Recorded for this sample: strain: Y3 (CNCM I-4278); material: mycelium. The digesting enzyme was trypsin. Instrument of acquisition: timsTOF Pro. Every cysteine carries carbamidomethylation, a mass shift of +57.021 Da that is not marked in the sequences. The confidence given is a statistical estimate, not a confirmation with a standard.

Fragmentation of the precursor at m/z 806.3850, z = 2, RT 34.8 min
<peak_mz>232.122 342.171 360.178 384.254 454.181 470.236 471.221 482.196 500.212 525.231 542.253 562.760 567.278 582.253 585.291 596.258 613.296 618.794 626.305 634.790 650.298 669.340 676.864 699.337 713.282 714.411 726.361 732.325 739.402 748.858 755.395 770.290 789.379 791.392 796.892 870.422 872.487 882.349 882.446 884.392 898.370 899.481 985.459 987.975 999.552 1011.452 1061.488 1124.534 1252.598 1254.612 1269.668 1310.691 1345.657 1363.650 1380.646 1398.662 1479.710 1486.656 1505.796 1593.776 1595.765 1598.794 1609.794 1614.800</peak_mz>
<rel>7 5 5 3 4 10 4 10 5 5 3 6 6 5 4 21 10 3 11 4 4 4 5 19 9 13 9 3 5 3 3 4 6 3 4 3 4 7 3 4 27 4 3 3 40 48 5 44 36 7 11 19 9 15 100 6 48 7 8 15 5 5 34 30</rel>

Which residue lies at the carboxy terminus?
The residue is asparagine (N).

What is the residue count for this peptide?
14 residues long.

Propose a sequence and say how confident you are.
DLHESMGQLLQQVN
Assignment confidence: confident, 99%

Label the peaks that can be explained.
714.411: y6
899.481: y8
582.253: b5
713.282: b6
898.370: b8
1011.452: b9
1124.534: b10
562.760: b10 2+
1252.598: b11
1380.646: b12
1479.710: b13
470.236: y4-H2O
471.221: y4-NH3
882.446: y8-NH3
1363.650: b12-NH3

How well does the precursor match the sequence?
Taking 806.3934 as the calculated m/z, the error equals -10.4 ppm.

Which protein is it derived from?
Squalene synthase (PDIGIT_LOCUS9135, A0A9W4UHH5), residues 212 to 225.